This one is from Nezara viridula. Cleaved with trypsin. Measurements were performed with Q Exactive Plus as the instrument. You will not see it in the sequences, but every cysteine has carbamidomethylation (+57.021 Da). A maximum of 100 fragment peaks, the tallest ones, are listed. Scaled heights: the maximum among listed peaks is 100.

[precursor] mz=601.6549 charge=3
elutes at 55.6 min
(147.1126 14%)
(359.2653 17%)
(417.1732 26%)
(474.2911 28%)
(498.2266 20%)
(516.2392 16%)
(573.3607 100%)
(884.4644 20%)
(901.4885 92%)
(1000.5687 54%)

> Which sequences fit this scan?
SNNTVSTVVDNVVDLVK 99%

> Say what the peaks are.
[(573.36, "y5"), (901.49, "y8"), (1000.57, "y9"), (474.29, "y4"), (417.17, "b4"), (498.23, "b5-H2O"), (359.27, "y3"), (516.24, "b5"), (147.11, "y1")]

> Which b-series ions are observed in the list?
b4 and b5.

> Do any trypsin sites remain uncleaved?
None were missed.

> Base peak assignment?
Identity of m/z 573.3607: y5 - the last 5 residues (VDLVK), charge 1+.